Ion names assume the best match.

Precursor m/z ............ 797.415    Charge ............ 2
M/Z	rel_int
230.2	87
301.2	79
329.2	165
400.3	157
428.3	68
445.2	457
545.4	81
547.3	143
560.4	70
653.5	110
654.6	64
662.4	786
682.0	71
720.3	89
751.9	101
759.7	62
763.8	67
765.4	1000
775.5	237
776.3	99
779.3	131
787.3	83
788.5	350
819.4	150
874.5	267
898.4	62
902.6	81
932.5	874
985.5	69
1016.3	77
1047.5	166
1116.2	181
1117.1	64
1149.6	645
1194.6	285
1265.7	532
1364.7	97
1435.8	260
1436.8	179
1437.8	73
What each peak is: y4 = 445.2, y5 +D = 560.4, y6 +C[Carbamidomethyl] = 720.3, y7 +V = 819.4, y8 +I = 932.5, y9 +D = 1047.5, y10 +F = 1194.6, y11 +A = 1265.7, b1 +[TMT6plex]-V = 329.2, b2 +A = 400.3, b3 +F = 547.3, b4 +D = 662.4, b5 +I = 775.5, b6 +V = 874.5, b8 +C[Carbamidomethyl]D = 1149.6, y4-17 = 428.3, a1 = 301.2, parent-18^2+ = 788.5
Best candidate: [TMT6plex]-VAFDIVC[Carbamidomethyl]DNVGR (99%)
Chemical formula: C66[13C]4H113N18[15N]O21S | Calculated monoisotopic mass: 1592.8184 Da | Bond coverage: 8 of 11 | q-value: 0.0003 | Source protein: FAS-associated death domain protein (Fadd, Q8R2E7) | Residues: 99-110 | Residues the ladder does not order: N9-R12

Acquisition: The sample material stems from Rattus norvegicus. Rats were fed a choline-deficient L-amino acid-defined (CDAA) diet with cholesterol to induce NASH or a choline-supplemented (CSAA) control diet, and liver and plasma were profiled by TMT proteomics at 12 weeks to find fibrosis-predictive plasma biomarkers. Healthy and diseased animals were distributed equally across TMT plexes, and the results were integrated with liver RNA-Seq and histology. Conditions of this sample: strain: Han Wistar (RjHan:WI); time: 12 weeks on diet; diet: CDAA and CSAA animals mixed in one TMT plex. The protease here was trypsin. The instrument was Orbitrap Fusion Lumos, and the fragmentation method was CID. MS2 resolution: low (0.5 m/z tolerance).